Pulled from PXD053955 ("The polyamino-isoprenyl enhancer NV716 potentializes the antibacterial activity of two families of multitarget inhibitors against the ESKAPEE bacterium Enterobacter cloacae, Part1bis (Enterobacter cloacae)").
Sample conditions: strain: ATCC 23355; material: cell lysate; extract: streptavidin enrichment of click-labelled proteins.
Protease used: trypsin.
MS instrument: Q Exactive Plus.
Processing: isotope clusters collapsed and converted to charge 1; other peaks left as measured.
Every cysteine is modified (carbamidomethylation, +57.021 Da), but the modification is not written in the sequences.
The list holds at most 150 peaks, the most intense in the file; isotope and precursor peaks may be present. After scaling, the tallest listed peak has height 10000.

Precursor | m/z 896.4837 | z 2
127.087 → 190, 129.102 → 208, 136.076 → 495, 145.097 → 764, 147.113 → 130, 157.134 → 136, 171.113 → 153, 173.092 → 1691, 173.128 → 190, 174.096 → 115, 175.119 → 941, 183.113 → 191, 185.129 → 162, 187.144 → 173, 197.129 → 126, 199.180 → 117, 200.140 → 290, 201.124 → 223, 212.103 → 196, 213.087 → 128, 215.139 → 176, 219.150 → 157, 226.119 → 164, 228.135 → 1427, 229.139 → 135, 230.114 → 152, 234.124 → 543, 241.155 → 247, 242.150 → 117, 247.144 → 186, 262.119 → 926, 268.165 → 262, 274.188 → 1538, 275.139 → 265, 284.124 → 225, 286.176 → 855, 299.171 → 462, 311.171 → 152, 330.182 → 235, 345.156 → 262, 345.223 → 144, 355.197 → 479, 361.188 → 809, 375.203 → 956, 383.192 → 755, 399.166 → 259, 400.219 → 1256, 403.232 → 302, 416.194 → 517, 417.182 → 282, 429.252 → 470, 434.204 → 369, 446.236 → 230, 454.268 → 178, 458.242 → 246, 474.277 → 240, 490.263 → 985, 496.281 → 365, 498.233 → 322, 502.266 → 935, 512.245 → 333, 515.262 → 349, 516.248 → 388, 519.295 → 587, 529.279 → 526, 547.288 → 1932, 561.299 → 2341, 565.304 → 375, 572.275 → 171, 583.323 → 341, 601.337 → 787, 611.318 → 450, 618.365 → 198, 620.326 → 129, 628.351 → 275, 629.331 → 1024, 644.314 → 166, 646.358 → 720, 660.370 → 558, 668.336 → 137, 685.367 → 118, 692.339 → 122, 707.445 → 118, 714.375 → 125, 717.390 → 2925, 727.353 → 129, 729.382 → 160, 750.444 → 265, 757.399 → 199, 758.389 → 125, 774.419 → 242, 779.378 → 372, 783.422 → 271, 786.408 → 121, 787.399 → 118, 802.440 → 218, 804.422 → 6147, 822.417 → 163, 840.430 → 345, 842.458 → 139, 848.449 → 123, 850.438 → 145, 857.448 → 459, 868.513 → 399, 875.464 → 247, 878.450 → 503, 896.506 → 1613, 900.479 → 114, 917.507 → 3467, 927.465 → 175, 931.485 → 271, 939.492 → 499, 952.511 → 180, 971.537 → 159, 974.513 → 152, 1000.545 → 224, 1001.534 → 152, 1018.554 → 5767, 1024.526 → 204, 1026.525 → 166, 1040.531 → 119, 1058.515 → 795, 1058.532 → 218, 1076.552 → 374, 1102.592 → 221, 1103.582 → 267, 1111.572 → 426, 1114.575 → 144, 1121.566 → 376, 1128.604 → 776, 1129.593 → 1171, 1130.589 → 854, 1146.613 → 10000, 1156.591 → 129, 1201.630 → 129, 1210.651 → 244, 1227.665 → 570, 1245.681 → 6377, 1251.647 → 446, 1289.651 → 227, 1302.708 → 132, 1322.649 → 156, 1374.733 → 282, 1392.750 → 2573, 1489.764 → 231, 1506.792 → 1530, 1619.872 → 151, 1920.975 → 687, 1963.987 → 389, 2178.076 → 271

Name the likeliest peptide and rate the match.
  TALNFVQTLSGVASEVR (confidence 0.99)

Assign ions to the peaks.
175.119 = y1 +R, 274.188 = y2 +V, 403.232 = y3 +E, 490.263 = y4 +S, 561.299 = y5 +A, 660.370 = y6 +V, 717.390 = y7 +G, 804.422 = y8 +S, 917.507 = y9 +L, 1018.554 = y10 +T, 1146.613 = y11 +Q, 1245.681 = y12 +V, 1392.750 = y13 +F, 1506.792 = y14 +N, 1619.872 = y15 +L, 173.092 = b2 +TA, 286.176 = b3 +L, 400.219 = b4 +N, 547.288 = b5 +F, 646.358 = b6 +V, 774.419 = b7 +Q, 875.464 = b8 +T, 1302.708 = b13, 786.408 = y8-H2O, 787.399 = y8-NH3, 900.479 = y9-NH3, 1000.545 = y10-H2O, 1001.534 = y10-NH3, 1128.604 = y11-H2O, 1129.593 = y11-NH3, 1227.665 = y12-H2O, 1374.733 = y13-H2O, 1489.764 = y14-NH3, 268.165 = b3-H2O, 383.192 = b4-NH3, 529.279 = b5-H2O, 628.351 = b6-H2O, 629.331 = b6-NH3, 857.448 = b8-H2O, 145.097 = a2, 519.295 = a5, 618.365 = a6, 157.134 = int. AL-CO, 171.113 = int. VA, 173.128 = int. LS-CO, 183.113 = int. LS-H2O, 185.129 = int. AL, 187.144 = int. TL-CO, 197.129 = int. TL-H2O, 200.140 = int. LN-CO, 201.124 = int. LS, 212.103 = int. QT-H2O, 215.139 = int. TL, 219.150 = int. FV-CO, 228.135 = int. LN, 230.114 = int. QT, 234.124 = int. NF-CO, 247.144 = int. FV, 262.119 = int. NF, 299.171 = int. ALN, 361.188 = int. NFV, 375.203 = int. LNF, 446.236 = int. ALNF, 474.277 = int. LNFV, 174.096 = b2 iso1, 229.139 = int. LN iso1, 1130.589 = y11-NH3 iso1

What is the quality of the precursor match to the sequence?
The deviation from the calculated m/z of 896.4836 is +0.1 ppm.